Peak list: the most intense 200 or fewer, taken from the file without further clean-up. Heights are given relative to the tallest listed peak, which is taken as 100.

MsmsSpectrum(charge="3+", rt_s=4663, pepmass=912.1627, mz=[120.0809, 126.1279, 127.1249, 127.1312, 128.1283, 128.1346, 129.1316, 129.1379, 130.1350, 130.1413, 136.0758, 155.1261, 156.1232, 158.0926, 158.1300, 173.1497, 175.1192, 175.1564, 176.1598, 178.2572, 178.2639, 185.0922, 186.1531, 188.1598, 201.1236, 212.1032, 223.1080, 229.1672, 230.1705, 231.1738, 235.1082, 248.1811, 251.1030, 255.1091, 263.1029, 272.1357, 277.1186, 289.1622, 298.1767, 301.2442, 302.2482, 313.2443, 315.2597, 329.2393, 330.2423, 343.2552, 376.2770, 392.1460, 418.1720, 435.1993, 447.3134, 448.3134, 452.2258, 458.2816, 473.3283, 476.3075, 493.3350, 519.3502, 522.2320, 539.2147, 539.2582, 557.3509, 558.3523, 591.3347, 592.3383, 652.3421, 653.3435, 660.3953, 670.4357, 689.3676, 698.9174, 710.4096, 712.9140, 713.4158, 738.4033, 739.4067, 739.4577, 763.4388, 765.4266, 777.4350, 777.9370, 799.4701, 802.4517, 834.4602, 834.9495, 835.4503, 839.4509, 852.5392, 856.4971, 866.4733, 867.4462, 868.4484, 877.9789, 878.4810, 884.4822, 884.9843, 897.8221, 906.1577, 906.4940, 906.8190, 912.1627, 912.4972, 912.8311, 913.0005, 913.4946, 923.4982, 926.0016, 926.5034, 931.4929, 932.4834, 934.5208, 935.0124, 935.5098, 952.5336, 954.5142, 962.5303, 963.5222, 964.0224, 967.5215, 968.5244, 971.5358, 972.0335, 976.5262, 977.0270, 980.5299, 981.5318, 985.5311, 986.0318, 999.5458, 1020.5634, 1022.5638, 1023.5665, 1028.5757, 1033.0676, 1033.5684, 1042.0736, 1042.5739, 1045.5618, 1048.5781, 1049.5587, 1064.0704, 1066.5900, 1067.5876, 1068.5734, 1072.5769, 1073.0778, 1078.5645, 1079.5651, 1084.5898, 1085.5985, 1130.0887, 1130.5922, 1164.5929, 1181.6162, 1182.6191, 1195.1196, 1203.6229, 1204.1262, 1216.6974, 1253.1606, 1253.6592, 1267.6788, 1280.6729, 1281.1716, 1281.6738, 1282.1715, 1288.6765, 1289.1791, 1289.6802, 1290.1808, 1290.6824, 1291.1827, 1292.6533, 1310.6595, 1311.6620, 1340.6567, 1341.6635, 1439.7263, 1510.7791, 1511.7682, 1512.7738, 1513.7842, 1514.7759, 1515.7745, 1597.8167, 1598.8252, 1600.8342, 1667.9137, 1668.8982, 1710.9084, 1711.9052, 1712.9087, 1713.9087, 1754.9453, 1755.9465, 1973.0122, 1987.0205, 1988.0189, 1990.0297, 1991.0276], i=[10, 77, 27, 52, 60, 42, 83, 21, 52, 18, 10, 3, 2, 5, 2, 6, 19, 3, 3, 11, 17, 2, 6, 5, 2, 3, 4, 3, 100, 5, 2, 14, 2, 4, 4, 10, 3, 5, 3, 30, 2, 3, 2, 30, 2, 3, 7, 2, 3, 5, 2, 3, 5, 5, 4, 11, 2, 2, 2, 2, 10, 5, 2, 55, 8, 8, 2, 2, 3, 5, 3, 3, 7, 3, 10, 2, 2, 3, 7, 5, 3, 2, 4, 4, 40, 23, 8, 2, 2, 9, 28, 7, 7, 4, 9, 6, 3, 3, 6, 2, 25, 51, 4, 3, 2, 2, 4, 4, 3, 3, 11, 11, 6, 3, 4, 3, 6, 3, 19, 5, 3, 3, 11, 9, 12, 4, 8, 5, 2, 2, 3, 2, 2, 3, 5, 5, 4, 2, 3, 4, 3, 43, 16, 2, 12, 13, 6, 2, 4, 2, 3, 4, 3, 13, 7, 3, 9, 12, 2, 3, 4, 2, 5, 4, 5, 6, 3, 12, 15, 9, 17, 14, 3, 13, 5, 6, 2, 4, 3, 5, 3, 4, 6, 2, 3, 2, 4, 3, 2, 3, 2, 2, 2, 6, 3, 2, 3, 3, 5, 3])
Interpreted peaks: [(120.0809, "Imm-F"), (126.1279, "reporter ion"), (127.1249, "reporter ion"), (127.1312, "reporter ion"), (128.1283, "reporter ion"), (128.1346, "reporter ion"), (129.1316, "reporter ion"), (129.1379, "reporter ion"), (130.1350, "reporter ion"), (130.1413, "reporter ion"), (136.0758, "Imm-Y"), (158.0926, "y1-NH3"), (175.1192, "y1"), (201.1236, "LS internal"), (223.1080, "SY-CO internal"), (230.1705, "whole tag"), (231.1738, "whole tag isotope"), (235.1082, "FD-CO internal"), (251.1030, "SY internal"), (263.1029, "FD internal"), (272.1357, "y2-NH3"), (277.1186, "FE internal"), (289.1622, "y2"), (301.2442, "a1"), (302.2482, "a1 isotope"), (329.2393, "b1"), (330.2423, "b1 isotope"), (392.1460, "DFE internal"), (435.1993, "y3-NH3"), (448.3134, "a2"), (452.2258, "y3"), (476.3075, "b2"), (522.2320, "y4-NH3"), (539.2147, "FDFE internal"), (539.2582, "y4"), (591.3347, "b3"), (592.3383, "b3 isotope"), (652.3421, "y5"), (653.3435, "y5 isotope"), (689.3676, "SK(tmt)ED internal"), (710.4096, "a4"), (712.9140, "b8++"), (713.4158, "b8++ isotope"), (738.4033, "b4"), (739.4067, "b4 isotope"), (765.4266, "y6"), (777.4350, "b9++"), (777.9370, "b9++ isotope"), (834.4602, "y12++"), (834.9495, "b10++"), (835.4503, "b10++ isotope"), (839.4509, "a5"), (866.4733, "y7"), (867.4462, "b5"), (868.4484, "b5 isotope"), (877.9789, "y13++"), (878.4810, "y13++ isotope"), (884.4822, "b11++"), (884.9843, "b11++ isotope"), (906.1577, "parent-H2O+++"), (906.4940, "parent-NH3+++"), (912.1627, "parent+++"), (912.4972, "parent+++ isotope"), (912.8311, "parent+++ 2nd isotope"), (926.0016, "b12-H2O++"), (926.5034, "b12-H2O++ isotope"), (934.5208, "y14++"), (952.5336, "a6"), (967.5215, "y8"), (968.5244, "y8 isotope"), (976.5262, "b13-H2O++"), (977.0270, "b13-H2O++ isotope"), (980.5299, "b6"), (981.5318, "b6 isotope"), (985.5311, "b13++"), (986.0318, "b13++ isotope"), (1033.0676, "b14-H2O++"), (1033.5684, "b14-NH3++"), (1042.0736, "b14++"), (1042.5739, "b14++ isotope"), (1048.5781, "y9-H2O"), (1049.5587, "b7-H2O"), (1064.0704, "y16-NH3++"), (1066.5900, "y9"), (1067.5876, "y9 isotope"), (1072.5769, "y16++"), (1073.0778, "y16++ isotope"), (1130.0887, "y17++"), (1130.5922, "y17++ isotope"), (1164.5929, "y10-NH3"), (1181.6162, "y10"), (1182.6191, "y10 isotope"), (1195.1196, "y18-NH3++"), (1203.6229, "y18++"), (1204.1262, "y18++ isotope"), (1280.6729, "b18++"), (1281.1716, "b18++ isotope"), (1281.6738, "b18++ 2nd isotope"), (1282.1715, "b18++ 3rd isotope"), (1292.6533, "y11-H2O"), (1310.6595, "y11"), (1311.6620, "y11 isotope"), (1667.9137, "y12"), (1754.9453, "y13"), (1755.9465, "y13 isotope")]
First choice: (tmt)-VFDFELSK(tmt)EDVTTLLSYNR
Confidence: high
Mods: a TMT 6/10/11-plex tag on the N-terminus and a TMT 6/10/11-plex tag on K8
Formula: C119[13C]8H198N26[15N]2O38
Monoisotopic mass: 2733.4631 Da
Intensity explained: 78%
Bond coverage: 18 of 18
Species: Cricetulus griseus
Residues the ladder does not order: none

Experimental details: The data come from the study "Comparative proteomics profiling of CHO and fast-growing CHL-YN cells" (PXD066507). The sample originates from Cricetulus griseus. The sample: tmt channels: CHO-K1-IgG cells, CHL-YN-IgG cells, lung tissue (triplicates); fraction: 24. Peptides were generated by digestion with trypsin. How were the spectra acquired? On Orbitrap Fusion Lumos, using HCD.